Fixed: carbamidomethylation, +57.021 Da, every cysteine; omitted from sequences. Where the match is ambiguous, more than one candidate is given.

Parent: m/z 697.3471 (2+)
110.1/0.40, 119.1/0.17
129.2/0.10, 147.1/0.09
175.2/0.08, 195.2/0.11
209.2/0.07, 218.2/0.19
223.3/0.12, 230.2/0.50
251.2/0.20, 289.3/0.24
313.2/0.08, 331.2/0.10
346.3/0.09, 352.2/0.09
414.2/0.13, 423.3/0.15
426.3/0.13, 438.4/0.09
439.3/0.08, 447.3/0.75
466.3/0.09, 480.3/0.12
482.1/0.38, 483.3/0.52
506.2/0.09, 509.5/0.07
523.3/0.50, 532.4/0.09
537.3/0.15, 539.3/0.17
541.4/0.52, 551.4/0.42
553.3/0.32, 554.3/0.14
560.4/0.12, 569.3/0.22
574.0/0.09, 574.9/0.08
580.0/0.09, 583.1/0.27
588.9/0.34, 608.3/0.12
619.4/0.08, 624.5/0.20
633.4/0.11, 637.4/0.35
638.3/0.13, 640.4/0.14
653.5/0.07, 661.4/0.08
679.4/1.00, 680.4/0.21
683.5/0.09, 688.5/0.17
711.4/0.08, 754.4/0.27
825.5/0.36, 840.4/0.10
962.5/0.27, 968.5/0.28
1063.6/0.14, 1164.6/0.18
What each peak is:
147.1,y(1)
218.2,y(2)
289.3,y(3)
426.3,y(4)
554.3,y(5)
683.5,y(6)
754.4,y(7)
825.5,y(8)
962.5,y(9)
482.1,y(9)(2+)
1063.6,y(10)
532.4,y(10)(2+)
1164.6,y(11)
583.1,y(11)(2+)
230.2,b(2)
331.2,b(3)
569.3,b(5)
640.4,b(6)
711.4,b(7)
840.4,b(8)
968.5,b(9)
553.3,b(10)(2+)
588.9,b(11)(2+)
624.5,b(12)(2+)
129.2,y(1)-H2O
537.3,y(5)-NH3
313.2,b(3)-H2O
414.2,b(4)-H2O
551.4,b(5)-H2O
541.4,a(5)
688.5,precursor-H2O(2+)
110.1,Imm-H
Peptide: TQTTHAAEQHAAK, very high
Bonds covered: 11 of 12 | Neutral mass: 1392.680 Da

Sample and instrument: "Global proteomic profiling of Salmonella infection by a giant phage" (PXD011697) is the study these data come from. Organism(s): Salmonella phage SPN3US. Sample details: material: cells; medium: M9CA medium with glucose. The proteins underwent trypsin digestion. Spectrometer: Orbitrap Fusion Lumos. Fragment masses are of low resolution, good to about 0.5 m/z.